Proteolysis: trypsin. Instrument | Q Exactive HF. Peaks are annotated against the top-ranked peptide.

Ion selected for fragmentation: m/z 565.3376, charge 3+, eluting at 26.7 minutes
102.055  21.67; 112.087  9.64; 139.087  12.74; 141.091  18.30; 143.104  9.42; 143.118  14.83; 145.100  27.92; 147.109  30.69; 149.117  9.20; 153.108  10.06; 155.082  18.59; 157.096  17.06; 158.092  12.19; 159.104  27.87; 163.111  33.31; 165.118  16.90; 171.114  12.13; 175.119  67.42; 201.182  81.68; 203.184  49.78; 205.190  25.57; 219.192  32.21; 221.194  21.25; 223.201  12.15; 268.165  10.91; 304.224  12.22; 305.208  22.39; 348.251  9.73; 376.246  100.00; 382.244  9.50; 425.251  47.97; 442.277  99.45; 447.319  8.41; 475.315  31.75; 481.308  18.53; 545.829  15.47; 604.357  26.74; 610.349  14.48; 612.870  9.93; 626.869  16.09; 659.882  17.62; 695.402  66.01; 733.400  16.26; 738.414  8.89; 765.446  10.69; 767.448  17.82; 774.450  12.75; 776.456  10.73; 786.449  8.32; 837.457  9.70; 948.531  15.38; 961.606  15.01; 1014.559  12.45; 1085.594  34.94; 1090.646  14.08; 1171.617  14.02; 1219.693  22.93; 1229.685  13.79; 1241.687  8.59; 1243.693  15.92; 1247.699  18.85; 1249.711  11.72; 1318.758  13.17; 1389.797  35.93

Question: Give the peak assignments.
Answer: 102.055 -> imm(E), 112.087 -> imm(R-NH3), 143.118 -> internal-GL-CO, 155.082 -> internal-PG, 158.092 -> y1-NH3, 171.114 -> internal-GL, 175.119 -> y1, 268.165 -> internal-PGL, 348.251 -> a1, 376.246 -> b1, 425.251 -> y4-NH3, 442.277 -> y4, 447.319 -> a2, 475.315 -> b2, 481.308 -> y6^2, 545.829 -> y7^2, 604.357 -> b3, 610.349 -> y8^2, 626.869 -> b6^2, 659.882 -> y9^2, 733.400 -> b4, 961.606 -> y6, 1090.646 -> y7, 1219.693 -> y8, 1318.758 -> y9

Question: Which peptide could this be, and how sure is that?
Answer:
- (+304.21)-AVEESK(+304.21)PGLR [confident]

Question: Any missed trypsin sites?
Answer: Zero missed sites.

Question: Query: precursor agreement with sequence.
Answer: Error -4.4 ppm vs. calculated m/z 565.3401.